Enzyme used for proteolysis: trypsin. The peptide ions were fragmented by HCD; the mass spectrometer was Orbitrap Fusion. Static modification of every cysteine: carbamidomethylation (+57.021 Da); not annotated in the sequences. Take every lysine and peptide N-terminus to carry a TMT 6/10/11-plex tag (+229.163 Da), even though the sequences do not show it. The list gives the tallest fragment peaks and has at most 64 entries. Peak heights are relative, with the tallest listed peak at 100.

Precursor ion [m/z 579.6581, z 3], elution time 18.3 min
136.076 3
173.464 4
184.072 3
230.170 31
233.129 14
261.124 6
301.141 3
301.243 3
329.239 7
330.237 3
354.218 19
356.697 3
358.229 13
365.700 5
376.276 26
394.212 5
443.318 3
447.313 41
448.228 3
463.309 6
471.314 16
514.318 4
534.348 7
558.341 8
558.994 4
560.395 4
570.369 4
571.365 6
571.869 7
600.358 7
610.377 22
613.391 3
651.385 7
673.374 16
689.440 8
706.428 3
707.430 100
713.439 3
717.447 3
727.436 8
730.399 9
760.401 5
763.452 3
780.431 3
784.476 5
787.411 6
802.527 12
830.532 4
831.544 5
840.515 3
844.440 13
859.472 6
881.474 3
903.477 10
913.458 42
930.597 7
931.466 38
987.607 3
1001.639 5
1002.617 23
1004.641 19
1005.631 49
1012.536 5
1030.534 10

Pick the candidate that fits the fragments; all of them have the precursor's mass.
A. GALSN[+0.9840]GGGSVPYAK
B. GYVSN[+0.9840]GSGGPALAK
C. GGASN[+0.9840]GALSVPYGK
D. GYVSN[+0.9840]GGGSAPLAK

A, that is, GALSN[+0.9840]GGGSVPYAK.

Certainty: very strong
Fragment assignments: 136.076: Imm-Y | 230.170: whole tag | 233.129: internal PY-CO | 261.124: internal PY | 330.237: a2 | 354.218: y4++ | 358.229: b2 | 376.276: y1 | 443.318: a3 | 447.313: y2 | 471.314: b3 | 558.341: b4 | 610.377: y3 | 673.374: b5 | 707.430: y4 | 730.399: b6 | 787.411: b7 | 844.440: b8 | 903.477: a9 | 913.458: b9-H2O | 931.466: b9 | 1012.536: b10-H2O | 1030.534: b10